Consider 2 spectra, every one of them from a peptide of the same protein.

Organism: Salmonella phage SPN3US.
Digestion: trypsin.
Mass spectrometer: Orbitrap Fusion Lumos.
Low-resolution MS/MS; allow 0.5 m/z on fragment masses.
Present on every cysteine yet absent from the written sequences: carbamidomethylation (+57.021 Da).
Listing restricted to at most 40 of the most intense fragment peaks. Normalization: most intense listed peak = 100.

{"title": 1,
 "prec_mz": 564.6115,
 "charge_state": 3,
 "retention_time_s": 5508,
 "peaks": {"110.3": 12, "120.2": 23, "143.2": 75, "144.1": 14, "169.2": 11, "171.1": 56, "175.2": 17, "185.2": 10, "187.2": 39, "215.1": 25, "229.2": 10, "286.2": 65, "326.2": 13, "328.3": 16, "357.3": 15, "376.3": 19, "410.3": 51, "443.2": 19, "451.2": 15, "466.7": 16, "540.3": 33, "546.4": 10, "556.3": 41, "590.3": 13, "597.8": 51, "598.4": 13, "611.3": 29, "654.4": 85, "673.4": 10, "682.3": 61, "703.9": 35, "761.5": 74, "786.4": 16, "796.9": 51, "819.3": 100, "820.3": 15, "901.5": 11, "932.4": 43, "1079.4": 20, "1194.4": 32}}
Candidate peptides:
- VADVIDFIHACFER	confident
Fragment assignments: 175.2 y1; 451.2 y3; 611.3 y4; 682.3 y5; 819.3 y6; 410.3 y6(2+); 932.4 y7; 466.7 y7(2+); 1079.4 y8; 540.3 y8(2+); 1194.4 y9; 597.8 y9(2+); 654.4 y10(2+); 703.9 y11(2+); 761.5 y12(2+); 796.9 y13(2+); 171.1 b2; 286.2 b3; 143.2 a2; 357.3 a4; 110.3 imm H; 120.2 imm F; 820.3 y6+i

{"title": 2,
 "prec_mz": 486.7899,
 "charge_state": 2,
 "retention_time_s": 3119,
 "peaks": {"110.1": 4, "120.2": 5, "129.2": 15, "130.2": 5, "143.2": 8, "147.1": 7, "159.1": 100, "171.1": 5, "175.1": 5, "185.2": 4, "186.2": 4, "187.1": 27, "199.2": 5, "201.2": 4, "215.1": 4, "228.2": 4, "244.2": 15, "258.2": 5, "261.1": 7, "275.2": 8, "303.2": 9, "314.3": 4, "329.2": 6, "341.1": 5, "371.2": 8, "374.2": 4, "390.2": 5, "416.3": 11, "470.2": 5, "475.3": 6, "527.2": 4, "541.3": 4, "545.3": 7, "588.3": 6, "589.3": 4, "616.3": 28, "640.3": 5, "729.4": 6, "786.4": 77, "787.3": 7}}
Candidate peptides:
- SVGIAELGVK	confident
Fragment assignments: 147.1 y1; 303.2 y3; 416.3 y4; 545.3 y5; 616.3 y6; 729.4 y7; 786.4 y8; 187.1 b2; 244.2 b3; 129.2 y1-H2O; 228.2 y2-H2O; 527.2 y5-H2O; 159.1 a2; 329.2 a4; 787.3 y8+i

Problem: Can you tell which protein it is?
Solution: Putative radical SAM superfamily protein 1 (SPN3US_0163, G5DEQ6).

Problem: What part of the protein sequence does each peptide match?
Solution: VADVIDFIHACFER (41-54), SVGIAELGVK (163-172).

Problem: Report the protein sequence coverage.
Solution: A total of 24 of 442 residues (5%).